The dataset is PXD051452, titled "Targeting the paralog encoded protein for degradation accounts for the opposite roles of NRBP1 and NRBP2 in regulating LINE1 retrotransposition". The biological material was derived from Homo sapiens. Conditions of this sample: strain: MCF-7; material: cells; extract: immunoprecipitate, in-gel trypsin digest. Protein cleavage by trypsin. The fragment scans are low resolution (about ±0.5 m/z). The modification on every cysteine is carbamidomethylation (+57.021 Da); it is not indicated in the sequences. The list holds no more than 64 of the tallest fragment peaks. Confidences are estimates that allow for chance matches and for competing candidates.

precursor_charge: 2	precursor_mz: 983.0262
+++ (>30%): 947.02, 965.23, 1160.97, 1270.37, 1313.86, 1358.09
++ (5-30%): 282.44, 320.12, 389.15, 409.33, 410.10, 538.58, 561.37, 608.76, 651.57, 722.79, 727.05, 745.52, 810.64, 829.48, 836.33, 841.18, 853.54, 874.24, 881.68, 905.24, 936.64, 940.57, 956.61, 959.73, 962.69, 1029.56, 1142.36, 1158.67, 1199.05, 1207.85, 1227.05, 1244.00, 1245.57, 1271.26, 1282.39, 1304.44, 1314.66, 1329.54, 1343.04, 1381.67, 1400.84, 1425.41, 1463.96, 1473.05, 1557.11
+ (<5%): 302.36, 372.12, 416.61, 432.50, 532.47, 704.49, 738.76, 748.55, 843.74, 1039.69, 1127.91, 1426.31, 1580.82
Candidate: [Delta:H(2)C(2)]-LLQQVSQIYQSIEFSR 0.85 / another sequence or form 0.15
PTMs: an acetaldehyde adduct on the N-terminus
Monoisotopic mass: 1964.0367 Da
Bond coverage: 6 of 15
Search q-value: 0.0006
Source protein: Eukaryotic translation initiation factor 3 subunit A (EIF3A, Q14152)
Taxon: Homo sapiens
Peak assignments:
- 409.33: y3
- 538.58: y4
- 651.57: y5
- 936.64: b8
- 1029.56: y8
- 1270.37: y10
- 1271.26: y10 13C
- 1358.09: y11
- 1557.11: b13